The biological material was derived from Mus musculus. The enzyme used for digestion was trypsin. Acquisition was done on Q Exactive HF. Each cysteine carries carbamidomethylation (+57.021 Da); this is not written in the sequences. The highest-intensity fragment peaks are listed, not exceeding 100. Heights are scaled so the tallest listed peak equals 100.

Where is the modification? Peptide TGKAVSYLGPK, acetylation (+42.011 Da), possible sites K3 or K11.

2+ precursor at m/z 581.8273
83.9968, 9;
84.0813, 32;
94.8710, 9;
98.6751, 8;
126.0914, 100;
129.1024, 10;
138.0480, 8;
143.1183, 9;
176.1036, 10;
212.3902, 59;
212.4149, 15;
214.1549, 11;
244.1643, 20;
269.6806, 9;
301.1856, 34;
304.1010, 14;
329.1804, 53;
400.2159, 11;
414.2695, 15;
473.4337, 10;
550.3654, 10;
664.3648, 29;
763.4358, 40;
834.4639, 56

K3 is the site: TGK(+42.01)AVSYLGPK. ion(s): b3 at 329.1804, y7 at 763.4358 and y8 at 834.4639 | fits: K3 | does not fit: K11.

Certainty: 98%
Peak annotations:
244.1643: y2
301.1856: y3
414.2695: y4
664.3648: y6
763.4358: y7
834.4639: y8
329.1804: b3
400.2159: b4
129.1024: y1-H2O
84.0813: imm. K-NH3
126.0914: imm. K(ac)-NH3
143.1183: imm. K(ac)